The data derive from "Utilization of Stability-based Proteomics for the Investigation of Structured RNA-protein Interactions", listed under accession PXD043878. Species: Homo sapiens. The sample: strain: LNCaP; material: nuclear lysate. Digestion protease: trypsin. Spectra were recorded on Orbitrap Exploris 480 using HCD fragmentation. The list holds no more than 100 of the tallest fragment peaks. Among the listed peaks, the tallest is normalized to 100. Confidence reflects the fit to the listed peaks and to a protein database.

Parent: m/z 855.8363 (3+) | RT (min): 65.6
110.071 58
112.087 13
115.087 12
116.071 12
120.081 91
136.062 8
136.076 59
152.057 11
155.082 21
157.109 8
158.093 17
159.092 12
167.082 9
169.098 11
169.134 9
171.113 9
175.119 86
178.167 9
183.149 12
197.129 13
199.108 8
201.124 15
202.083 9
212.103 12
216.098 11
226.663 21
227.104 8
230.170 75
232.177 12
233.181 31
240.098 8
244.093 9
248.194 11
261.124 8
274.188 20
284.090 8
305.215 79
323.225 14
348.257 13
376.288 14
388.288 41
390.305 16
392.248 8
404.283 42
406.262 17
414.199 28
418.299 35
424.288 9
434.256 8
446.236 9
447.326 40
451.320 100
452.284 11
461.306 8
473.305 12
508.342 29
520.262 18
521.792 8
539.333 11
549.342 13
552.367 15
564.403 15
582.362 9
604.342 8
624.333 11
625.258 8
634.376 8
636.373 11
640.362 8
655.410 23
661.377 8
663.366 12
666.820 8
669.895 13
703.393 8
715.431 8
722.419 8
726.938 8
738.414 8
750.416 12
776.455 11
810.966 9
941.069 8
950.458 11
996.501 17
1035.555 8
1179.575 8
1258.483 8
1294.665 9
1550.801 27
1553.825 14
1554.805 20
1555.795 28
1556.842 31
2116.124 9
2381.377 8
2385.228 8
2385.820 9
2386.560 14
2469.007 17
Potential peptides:
1. (+304.21)-IMSPAK(+304.21)ATEM(+15.99)LIFGK(+304.21): good, 90%
PTMs: a TMTpro tag on the N-terminus, a TMTpro tag on K6, oxidation on M10 and a TMTpro tag on K15
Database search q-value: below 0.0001
Protein match: Enoyl-CoA delta isomerase 2 (ECI2, O75521)
Position in protein: 290-304
Protein's organism: Homo sapiens
Order taken from the database: P4-I12
Peak annotations: 451.32 [y1] | 508.34 [y2] | 655.41 [y3] | 418.30 [b1] | 549.34 [b2] | 636.37 [b3] | 390.31 [a1] | 120.08 [immonium F] | 305.22 [whole tag]